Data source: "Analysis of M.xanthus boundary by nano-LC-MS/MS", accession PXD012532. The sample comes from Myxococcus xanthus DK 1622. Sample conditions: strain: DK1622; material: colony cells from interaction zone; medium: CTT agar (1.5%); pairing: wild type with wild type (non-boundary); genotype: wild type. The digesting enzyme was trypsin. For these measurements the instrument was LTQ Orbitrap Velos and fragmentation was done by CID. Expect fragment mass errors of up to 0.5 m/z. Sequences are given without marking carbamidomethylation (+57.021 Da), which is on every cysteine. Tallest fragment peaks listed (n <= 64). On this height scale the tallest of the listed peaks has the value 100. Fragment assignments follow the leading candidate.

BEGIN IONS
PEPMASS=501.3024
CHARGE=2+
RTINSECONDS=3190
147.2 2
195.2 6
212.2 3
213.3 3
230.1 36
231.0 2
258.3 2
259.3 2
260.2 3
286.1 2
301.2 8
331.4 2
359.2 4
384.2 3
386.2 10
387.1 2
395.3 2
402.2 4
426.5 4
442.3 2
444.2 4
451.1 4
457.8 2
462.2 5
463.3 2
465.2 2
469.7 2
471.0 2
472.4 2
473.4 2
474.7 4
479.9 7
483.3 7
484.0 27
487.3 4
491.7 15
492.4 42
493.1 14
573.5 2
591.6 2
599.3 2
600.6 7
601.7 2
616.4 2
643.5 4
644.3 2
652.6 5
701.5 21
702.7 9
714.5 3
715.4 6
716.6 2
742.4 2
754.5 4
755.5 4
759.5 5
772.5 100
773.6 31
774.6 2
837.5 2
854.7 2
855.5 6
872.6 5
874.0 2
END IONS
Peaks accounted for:
* 260.2 = y2 +LK
* 359.2 = y3 +V
* 701.5 = y6 +TLQ
* 772.5 = y7 +A
* 230.1 = b2 +TQ
* 301.2 = b3 +A
* 402.2 = b4 +T
* 643.5 = b6 +LQ
* 742.4 = b7 +V
* 855.5 = b8 +L
* 754.5 = y7-H2O
* 755.5 = y7-NH3
* 212.2 = b2-H2O
* 384.2 = b4-H2O
* 837.5 = b8-H2O
* 714.5 = a7
* 492.4 = parent-H2O++
* 493.1 = parent-NH3++
* 644.3 = b6 13C
* 773.6 = y7 13C
Suggested sequence: TQATLQVLK (prob. 0.99)
Elemental formula: C44H80N12O14 | Calculated monoisotopic mass: 1000.5917 Da | Precursor error: -1.4 ppm | Intensity explained: 61% | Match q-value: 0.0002 | Protein: Outer membrane efflux protein (MXAN_4176, Q1D4S2) | Measured neutral mass: 1000.590 Da | Residues the ladder does not order: T1-Q2, L5-Q6